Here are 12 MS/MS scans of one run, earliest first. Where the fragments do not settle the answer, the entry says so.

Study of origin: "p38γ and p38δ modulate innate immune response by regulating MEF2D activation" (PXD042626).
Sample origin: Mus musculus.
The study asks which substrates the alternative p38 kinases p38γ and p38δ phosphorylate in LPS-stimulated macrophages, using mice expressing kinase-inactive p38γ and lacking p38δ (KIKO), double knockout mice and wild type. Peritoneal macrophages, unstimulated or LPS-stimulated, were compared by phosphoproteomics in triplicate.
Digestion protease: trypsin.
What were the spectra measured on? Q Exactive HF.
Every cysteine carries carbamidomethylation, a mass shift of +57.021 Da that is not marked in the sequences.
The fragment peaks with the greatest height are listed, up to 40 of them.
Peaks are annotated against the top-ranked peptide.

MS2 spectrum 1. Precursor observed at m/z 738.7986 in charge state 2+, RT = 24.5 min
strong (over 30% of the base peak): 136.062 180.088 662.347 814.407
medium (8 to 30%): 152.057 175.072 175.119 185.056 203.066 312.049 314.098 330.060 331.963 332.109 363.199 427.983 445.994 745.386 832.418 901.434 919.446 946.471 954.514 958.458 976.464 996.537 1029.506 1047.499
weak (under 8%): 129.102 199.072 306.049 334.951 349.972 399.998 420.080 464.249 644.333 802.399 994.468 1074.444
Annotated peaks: a2 175.072 | y1 175.119 | b2-H2O 185.056 | b2 203.066 | b3-H2O 314.098 | b3 332.109 | y3 363.199 | y4 464.249 | y6-H2O 644.333 | y6 662.347 | y7-H3PO4 745.386 | y8-H3PO4 832.418 | y9-H3PO4 919.446 | y10-H3PO4 976.464 | y11-H3PO4 1047.499 | y10 1074.444
Rank 1: DSEAGSST(+79.97)PTTSTR
Conf.: 95%
Molecular formula: C53H90N17O30P
Monoisotopic mass: 1475.5777 Da
Precursor mass error: +3.3 ppm

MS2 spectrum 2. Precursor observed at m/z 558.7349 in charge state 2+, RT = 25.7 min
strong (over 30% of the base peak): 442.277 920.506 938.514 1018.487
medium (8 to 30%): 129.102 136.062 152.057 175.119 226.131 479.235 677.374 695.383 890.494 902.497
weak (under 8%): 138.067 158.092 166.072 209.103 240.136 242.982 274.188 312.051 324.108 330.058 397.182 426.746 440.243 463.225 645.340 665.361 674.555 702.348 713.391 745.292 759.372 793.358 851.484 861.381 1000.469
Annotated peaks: y1-NH3 158.092 | y1 175.119 | b2-H3PO4 226.131 | y2 274.188 | b2 324.108 | y7^2+ 397.182 | y4 442.277 | y7-H3PO4 695.383 | y7 793.358 | y8-H3PO4 851.484
Rank 1: S(+79.97)RPSS(+79.97)PAVR
Conf.: 85%
Other contenders: S(+79.97)RPS(+79.97)SPAVR [15%]
The doubt is over which residue is modified.
Molecular formula: C39H71N15O19P2
Monoisotopic mass: 1115.4526 Da
Precursor mass error: +2.4 ppm

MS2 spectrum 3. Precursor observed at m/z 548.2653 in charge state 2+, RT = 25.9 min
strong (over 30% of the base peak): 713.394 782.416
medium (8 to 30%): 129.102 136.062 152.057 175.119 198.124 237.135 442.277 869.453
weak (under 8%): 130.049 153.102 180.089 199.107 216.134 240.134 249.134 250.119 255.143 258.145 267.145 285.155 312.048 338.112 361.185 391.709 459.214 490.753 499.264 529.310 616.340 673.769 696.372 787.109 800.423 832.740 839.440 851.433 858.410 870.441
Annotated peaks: y1 175.119 | b2-H2O 198.124 | b2-NH3 199.107 | b2 216.134 | b3-H3PO4 285.155 | y8-H3PO4^2+ 391.709 | y4 442.277 | y5 529.310 | y6 616.340 | y7-NH3 696.372 | y7 713.394 | y8-H3PO4 782.416 | y9-H3PO4 869.453
Rank 1: KSS(+79.97)PSSPAVR
Conf.: 98%
Molecular formula: C42H75N14O18P
Monoisotopic mass: 1094.5121 Da
Precursor mass error: +3.6 ppm

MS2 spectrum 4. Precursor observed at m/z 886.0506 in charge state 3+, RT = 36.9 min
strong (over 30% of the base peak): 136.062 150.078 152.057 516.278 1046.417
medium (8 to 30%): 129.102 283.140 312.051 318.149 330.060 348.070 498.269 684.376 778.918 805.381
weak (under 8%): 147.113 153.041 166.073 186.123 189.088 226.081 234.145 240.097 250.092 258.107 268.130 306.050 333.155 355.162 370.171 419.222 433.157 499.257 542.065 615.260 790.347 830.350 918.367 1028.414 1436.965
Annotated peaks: y1-H2O 129.102 | y1 147.113 | a2 189.088 | y2 234.145 | int. PGQ 283.140 | int. EQP 355.162 | int. PGQS 370.171 | y4 419.222 | y5-H2O 498.269 | y5-NH3 499.257 | y5 516.278 | y7 684.376 | b8 918.367 | b9-H2O 1028.414 | b9 1046.417
Rank 1: TDGKEEEEQPSTSATQSS(+79.97)PAPGQSK
Conf.: 55%
Other contenders: TDGKEEEEQPSTSATQS(+79.97)SPAPGQSK [20%]; TDGKEEEEQPSTSAT(+79.97)QSSPAPGQSK [5%]; anything else [20%]
The doubt is over which residue is modified.

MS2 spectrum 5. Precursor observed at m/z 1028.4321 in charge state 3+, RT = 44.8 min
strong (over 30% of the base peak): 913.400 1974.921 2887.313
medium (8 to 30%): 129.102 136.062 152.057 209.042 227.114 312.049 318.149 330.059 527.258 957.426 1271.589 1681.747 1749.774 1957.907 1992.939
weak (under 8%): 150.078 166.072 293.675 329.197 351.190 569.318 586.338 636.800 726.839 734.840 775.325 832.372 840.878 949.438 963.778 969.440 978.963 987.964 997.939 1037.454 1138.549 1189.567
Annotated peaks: b2-NH3 227.114 | y5^2+ 293.675 | y3 329.197 | y6^2+ 351.190 | b5 527.258 | y5-NH3 569.318 | y5 586.338 | y13-H3PO4^2+ 734.840 | y13-NH3^2+ 775.325 | y15-H3PO4^2+ 840.878 | b9 913.400 | b11 1138.549 | y11 1271.589
Rank 1: SRPADSPSDPKS(+79.97)PDQS(+79.97)PTEQDDRTPGR
Conf.: 85%
Other contenders: anything else [15%]
Molecular formula: C117H189N39O55P2
Monoisotopic mass: 3082.2666 Da
Precursor mass error: +2.5 ppm

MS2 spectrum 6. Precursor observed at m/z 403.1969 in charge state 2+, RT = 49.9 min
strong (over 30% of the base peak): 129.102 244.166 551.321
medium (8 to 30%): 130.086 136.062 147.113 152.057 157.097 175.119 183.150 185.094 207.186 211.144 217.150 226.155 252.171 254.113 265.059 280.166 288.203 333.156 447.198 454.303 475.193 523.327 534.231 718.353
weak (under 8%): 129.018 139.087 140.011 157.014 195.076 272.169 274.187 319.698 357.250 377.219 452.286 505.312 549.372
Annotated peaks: y1-H2O 129.102 | y1-NH3 130.086 | y1 147.113 | a2 157.097 | int. PL-CO 183.150 | b2 185.094 | int. PL 211.144 | y2-H2O 226.155 | y2 244.166 | b3-H3PO4 254.113 | int. PS(+79.97) 265.059 | y3 357.250 | y4 454.303 | int. PS(+79.97)PL 475.193 | y5-H3PO4 523.327 | y6 718.353
Rank 1: SPS(+79.97)PLPK
Conf.: 85%
Other contenders: S(+79.97)PSPLPK [15%]
The doubt is over which residue is modified.
Molecular formula: C33H57N8O13P
Monoisotopic mass: 804.3783 Da
Precursor mass error: +1.2 ppm

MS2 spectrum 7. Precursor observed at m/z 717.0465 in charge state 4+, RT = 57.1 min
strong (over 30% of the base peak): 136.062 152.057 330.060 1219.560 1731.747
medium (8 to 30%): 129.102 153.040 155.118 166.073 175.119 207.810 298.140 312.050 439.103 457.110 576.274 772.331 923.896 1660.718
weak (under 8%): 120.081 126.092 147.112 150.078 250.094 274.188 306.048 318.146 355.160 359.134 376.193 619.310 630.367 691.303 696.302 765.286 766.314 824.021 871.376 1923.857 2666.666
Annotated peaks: y1 175.119 | b3-H3PO4 298.140 | b4-H3PO4 355.160 | y4 376.193 | y6 576.274 | y7 691.303 | y13^2+ 696.302 | y24^3+ 824.021 | y18^2+ 923.896 | y11 1219.560 | y16 1660.718 | y17 1731.747
Rank 1: S(+79.97)LDGVSENHDAGPDGDKREDDAESGGR
Conf.: 85%
Other contenders: anything else [15%]
Molecular formula: C108H170N37O53P
Monoisotopic mass: 2864.1482 Da
Precursor mass error: +3.0 ppm

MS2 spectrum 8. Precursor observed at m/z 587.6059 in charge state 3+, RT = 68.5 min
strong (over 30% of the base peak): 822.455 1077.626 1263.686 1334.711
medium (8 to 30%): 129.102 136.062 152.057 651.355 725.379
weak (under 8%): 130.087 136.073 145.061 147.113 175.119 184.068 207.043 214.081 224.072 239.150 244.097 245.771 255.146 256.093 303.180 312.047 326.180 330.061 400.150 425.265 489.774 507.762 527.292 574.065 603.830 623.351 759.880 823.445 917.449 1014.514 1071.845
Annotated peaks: b2 145.061 | y1 175.119 | b3-H3PO4 214.081 | y2-NH3 255.146 | b5-H3PO4 400.150 | y9^2+ 489.774 | y5 527.292 | y11^2+ 603.830 | y12-H2O^2+ 623.351 | y14^2+ 725.379 | y15-H3PO4^2+ 759.880 | y8 822.455 | y10 1077.626 | y12 1263.686 | y13 1334.711
Rank 1: SGS(+79.97)DAGEVRPPTPASPR
Conf.: 95%
Molecular formula: C69H114N23O29P
Monoisotopic mass: 1759.7890 Da
Precursor mass error: +3.9 ppm

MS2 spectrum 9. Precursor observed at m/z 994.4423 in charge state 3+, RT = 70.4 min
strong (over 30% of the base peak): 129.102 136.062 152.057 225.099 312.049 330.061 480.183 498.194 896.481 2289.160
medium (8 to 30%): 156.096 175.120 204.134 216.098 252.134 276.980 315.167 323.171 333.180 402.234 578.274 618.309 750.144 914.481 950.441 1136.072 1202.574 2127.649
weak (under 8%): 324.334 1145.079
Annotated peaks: y1-H2O 129.102 | y2 204.134 | b2 225.099 | int. PGP 252.134 | y3-H2O 315.167 | int. PGPA 323.171 | y3 333.180 | b5-H2O 480.183 | b5 498.194 | y6 618.309 | y9-H2O 896.481 | y9 914.481
Rank 1: HSASDPGPAPVVNSSSRSS(+79.97)S(+79.97)PAKAVDEGK
Conf.: 10%
Other contenders: HSASDPGPAPVVNSSSRS(+79.97)SS(+79.97)PAKAVDEGK [5%]; HSASDPGPAPVVNSSS(+79.97)RSSS(+79.97)PAKAVDEGK [5%]; HSASDPGPAPVVNSS(+79.97)SRSSS(+79.97)PAKAVDEGK [5%]; anything else [75%]
The doubt is over which residue is modified.

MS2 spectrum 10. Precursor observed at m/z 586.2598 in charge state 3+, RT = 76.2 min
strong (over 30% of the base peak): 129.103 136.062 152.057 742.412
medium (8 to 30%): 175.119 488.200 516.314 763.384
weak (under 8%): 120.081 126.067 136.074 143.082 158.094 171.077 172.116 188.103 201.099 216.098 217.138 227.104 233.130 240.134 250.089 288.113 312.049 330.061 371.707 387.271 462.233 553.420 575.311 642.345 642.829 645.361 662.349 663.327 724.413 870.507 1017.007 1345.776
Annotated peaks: y1-NH3 158.094 | y1 175.119 | a2 188.103 | b2 216.098 | int. PE 227.104 | y6^2+ 371.707 | y3 387.271 | y4 516.314 | y5 645.361 | y6 742.412 | y7 870.507
Rank 1: NTCNS(+79.97)TEKPEELVR
Conf.: 70%
Other contenders: NTCNST(+79.97)EKPEELVR [25%]
The doubt is over which residue is modified.

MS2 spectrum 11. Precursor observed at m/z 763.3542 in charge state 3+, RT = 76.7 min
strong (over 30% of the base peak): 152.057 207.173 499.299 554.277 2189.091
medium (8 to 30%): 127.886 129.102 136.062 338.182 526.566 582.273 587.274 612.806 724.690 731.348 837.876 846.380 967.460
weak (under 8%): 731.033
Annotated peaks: y5 499.299 | b6 587.274 | y12^2+ 612.806 | b16^2+ 837.876 | b17-H3PO4^2+ 846.380
Rank 1: LDSVDGPGRS(+79.97)PGRQGDDPIGGR
Conf.: 55%
Other contenders: anything else [45%]

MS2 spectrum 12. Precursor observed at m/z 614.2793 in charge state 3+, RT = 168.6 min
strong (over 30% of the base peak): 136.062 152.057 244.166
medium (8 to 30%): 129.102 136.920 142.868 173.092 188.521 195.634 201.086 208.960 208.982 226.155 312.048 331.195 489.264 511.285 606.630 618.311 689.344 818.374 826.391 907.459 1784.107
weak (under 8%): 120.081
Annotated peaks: y1-H2O 129.102 | y2-H2O 226.155 | y2 244.166 | y3 331.195 | y5 489.264 | b6-H3PO4 511.285 | y6 618.311 | y7 689.344 | y8 818.374 | b9-H3PO4 826.391
Rank 1: ASLGS(+79.97)LEGEVEAEASSPK
Conf.: 50%
Other contenders: AS(+79.97)LGSLEGEVEAEASSPK [40%]
The doubt is over which residue is modified.